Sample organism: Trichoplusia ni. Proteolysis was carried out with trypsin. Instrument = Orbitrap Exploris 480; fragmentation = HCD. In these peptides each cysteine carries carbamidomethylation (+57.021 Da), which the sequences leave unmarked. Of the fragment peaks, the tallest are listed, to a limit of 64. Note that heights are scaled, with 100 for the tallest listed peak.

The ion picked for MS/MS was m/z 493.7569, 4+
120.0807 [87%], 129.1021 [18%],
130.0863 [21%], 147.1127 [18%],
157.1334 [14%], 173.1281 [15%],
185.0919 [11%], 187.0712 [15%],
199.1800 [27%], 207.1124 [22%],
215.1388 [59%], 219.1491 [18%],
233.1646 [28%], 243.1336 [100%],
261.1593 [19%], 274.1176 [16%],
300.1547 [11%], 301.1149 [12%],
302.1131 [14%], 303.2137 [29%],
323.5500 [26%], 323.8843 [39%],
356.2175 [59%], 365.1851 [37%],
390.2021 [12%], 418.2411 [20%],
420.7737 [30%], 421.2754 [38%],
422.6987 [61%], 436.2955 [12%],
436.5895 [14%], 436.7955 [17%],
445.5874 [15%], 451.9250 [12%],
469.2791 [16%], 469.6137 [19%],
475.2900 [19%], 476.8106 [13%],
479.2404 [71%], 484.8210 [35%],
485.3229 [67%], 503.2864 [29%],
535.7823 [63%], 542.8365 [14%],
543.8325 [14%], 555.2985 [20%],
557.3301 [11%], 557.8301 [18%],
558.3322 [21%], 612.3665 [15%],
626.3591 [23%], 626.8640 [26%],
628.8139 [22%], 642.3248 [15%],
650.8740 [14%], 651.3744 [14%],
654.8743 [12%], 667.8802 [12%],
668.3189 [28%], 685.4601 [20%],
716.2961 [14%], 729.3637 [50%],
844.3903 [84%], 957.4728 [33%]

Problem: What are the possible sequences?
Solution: LELFVNGELLDSSHDRK - high

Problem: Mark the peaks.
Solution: 120.0807 imm(F), 129.1021 y1-H2O, 130.0863 y1-NH3, 147.1127 y1, 187.0712 internal GE, 215.1388 a2, 233.1646 internal LF-CO, 243.1336 b2, 261.1593 internal LF, 300.1547 internal GEL, 301.1149 internal NGE, 303.2137 y2, 356.2175 b3, 365.1851 y6^2, 390.2021 internal ELF, 418.2411 y3, 422.6987 y7^2, 475.2900 a4, 479.2404 y8^2, 503.2864 b4, 535.7823 y9^2, 555.2985 y4, 628.8139 y11^2, 642.3248 y5, 729.3637 y6, 844.3903 y7, 957.4728 y8

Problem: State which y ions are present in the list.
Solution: y1, y2, y3, y4, y5, y6, y7, y8, y9 and y11.

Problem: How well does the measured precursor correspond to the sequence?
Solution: From the calculated m/z, 493.7588, an error of -3.9 ppm follows.